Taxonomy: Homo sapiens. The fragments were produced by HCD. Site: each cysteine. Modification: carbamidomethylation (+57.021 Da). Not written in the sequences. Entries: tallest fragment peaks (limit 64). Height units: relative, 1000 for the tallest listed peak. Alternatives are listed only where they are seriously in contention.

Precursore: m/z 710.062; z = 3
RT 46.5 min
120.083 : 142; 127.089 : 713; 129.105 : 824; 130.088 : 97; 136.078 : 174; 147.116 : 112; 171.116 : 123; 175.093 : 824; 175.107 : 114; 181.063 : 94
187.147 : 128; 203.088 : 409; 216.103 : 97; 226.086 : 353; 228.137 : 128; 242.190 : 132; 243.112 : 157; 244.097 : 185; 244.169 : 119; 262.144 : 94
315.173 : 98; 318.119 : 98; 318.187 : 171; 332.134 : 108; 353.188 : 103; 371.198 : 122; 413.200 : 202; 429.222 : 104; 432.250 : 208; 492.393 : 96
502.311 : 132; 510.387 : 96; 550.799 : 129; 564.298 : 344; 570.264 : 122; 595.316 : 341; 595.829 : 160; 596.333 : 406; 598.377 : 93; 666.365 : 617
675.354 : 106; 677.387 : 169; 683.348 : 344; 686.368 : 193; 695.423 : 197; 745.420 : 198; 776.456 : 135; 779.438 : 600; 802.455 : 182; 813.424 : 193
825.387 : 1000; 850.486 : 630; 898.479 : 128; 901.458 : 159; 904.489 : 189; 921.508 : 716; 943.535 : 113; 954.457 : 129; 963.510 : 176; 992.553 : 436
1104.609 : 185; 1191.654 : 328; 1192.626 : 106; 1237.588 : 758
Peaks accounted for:
147.116: y1 +K
262.144: y2 +D
432.250: y4 +GL
595.316: y5 +Y
779.438: y7 +LA
850.486: y8 +A
921.508: y9 +A
992.553: y10 +A
595.829: y12^2+ +PT
129.105: y1-H2O
130.088: y1-NH3
904.489: y9-NH3
136.078: immonium Y
Proposed sequence: NVLRVINEPTAAALAYGLDK
ID confidence: 90%
Mods: none
Monoisotopic mass: 2127.1688 Da
Intensity explained: 28%
From protein: Stress-70 protein, mitochondrial (HSPA9, P38646)
Precursor neutral mass: 2127.164 Da
Order taken from the database: N1-E8, P9-T10, L14-A15, G17-L18